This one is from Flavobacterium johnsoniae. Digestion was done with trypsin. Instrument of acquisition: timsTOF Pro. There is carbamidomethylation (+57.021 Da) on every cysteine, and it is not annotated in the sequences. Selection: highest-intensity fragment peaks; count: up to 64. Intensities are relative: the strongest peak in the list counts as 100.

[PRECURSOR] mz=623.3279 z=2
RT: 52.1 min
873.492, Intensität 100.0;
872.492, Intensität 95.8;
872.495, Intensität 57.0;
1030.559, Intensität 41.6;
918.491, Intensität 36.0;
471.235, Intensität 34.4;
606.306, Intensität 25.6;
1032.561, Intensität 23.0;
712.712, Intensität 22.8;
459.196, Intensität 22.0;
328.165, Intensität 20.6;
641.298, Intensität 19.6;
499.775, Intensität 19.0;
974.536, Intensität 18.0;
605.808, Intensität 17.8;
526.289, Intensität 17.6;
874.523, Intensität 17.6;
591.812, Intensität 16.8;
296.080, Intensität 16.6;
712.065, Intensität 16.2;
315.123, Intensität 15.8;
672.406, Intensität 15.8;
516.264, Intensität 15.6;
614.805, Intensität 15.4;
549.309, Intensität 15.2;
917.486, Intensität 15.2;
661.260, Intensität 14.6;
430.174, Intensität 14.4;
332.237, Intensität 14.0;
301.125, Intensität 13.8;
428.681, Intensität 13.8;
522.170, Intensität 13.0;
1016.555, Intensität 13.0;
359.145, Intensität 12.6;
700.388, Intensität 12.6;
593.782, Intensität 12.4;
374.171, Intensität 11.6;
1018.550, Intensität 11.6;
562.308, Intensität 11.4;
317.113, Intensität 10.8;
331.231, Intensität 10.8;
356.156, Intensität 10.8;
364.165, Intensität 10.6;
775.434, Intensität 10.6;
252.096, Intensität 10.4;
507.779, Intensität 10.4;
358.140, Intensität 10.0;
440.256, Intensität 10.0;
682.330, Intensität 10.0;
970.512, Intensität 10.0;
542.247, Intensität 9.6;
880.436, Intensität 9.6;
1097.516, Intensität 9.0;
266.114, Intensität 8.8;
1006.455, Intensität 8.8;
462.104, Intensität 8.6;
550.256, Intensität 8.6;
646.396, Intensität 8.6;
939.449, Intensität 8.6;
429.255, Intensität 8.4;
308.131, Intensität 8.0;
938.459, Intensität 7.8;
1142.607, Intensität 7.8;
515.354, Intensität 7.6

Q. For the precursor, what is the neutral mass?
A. Mass (neutral) 1244.641 Da, computed as (m/z − 1.00728) × 2.

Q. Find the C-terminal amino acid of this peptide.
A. That is lysine (K).

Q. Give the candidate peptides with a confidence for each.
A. NTGTPEMIALAK (near certain, 99%)

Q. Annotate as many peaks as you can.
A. 331.231: y3 | 515.354: y5 | 646.396: y6 | 775.434: y7 | 872.492: y8 | 1030.559: y10 | 374.171: b4 | 356.156: b4-H2O | 873.492: y8 M+1

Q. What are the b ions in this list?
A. b4.

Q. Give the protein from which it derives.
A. Nicotinate phosphoribosyltransferase (pncB, A0A1M5P343), residues 387 to 398.